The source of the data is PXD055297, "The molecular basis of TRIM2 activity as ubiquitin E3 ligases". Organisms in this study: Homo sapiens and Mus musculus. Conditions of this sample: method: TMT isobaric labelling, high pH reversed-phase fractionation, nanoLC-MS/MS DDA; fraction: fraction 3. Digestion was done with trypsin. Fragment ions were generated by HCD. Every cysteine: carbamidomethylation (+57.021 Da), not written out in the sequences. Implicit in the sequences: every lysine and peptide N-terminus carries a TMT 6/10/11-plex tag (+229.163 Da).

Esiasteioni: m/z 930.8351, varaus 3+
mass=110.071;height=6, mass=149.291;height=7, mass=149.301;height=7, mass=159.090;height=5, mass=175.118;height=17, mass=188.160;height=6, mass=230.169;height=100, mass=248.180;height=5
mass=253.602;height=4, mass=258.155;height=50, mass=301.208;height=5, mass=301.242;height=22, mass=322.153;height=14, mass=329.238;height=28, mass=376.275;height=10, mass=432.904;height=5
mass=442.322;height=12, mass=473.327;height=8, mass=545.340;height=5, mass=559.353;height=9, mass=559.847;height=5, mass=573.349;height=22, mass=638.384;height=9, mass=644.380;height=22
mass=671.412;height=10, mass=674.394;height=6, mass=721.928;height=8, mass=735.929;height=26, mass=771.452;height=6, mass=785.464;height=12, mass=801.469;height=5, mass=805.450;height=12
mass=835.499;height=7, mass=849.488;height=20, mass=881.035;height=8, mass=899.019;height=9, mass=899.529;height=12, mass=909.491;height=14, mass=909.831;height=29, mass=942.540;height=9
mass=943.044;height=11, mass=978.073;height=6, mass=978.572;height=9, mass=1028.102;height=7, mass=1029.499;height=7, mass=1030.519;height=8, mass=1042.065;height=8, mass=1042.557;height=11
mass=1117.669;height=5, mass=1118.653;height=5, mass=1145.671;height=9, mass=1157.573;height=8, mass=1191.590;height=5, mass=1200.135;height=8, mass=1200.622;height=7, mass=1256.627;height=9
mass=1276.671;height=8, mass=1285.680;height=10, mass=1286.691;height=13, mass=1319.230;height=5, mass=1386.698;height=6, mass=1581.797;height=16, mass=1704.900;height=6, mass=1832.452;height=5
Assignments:
- 175.118: y1 +R
- 322.153: y2 +M[Oxidation]
- 329.238: b1 +V
- 442.322: b2 +L
- 644.380: b4 +SD
- 573.349: b7^2 +SGK
- 671.412: b9^2 +PV
- 735.929: b10^2 +E
- 785.464: b11^2 +V
- 849.488: b12^2 +Q
- 899.019: b13^2 +V
- 942.540: b14^2 +S
- 258.155: y2-CH4SO
- 1157.573: y10-CH4SO
- 1256.627: y11-CH4SO
- 1581.797: y14-CH4SO
- 301.242: a1
- 159.090: immonium W
- 230.169: cleaved tag
- 943.044: b14^2 13C
Match: VLSDSGKPVEVQVSAVWNDM[Oxidation]R
Match confidence: 99%
Precursor error: +1.7 ppm | Matched intensity: 55% | Bond coverage: 12 of 20 | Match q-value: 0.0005 | Protein: Alpha-mannosidase 2 (Man2a1, P27046) | Protein's organism: Mus musculus | Neutral mass: 2789.483 Da